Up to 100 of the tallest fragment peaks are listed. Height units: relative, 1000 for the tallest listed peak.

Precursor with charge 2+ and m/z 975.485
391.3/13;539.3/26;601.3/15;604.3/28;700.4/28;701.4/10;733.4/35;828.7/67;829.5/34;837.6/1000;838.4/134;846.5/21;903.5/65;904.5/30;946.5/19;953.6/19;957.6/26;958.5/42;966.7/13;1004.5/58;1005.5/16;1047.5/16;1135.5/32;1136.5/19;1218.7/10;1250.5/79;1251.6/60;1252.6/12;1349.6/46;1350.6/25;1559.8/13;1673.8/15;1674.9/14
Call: YIPNLVDMTGLENVESR
Assignment confidence: 99%
Runners-up: none found
PTMs: none
Calculated mass: 1948.9564 Da
Bonds covered: 9 of 16
Observed mass: 1948.955 Da
Order not shown by the fragments: Y1-I2, P3-L5, N13-R17
Peak identities: y5 604.3 | b6 700.4 | b6 isotope 701.4 | y6 733.4 | y7-NH3 829.5 | y15(2+) 837.6 | y7 846.5 | y8 903.5 | y8 isotope 904.5 | b8 946.5 | y9 1004.5 | y9 isotope 1005.5 | b9 1047.5 | y10 1135.5 | y10 isotope 1136.5 | y11 1250.5 | y11 isotope 1251.6 | y12 1349.6 | y12 isotope 1350.6

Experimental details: The origin of the sample is Magallana gigas. Sample conditions: material: gill mitochondria; extract: phosphoprotein-enriched mitochondrial proteins. The digestion used trypsin. Fragments were measured at unit resolution, so match them within 0.5 m/z.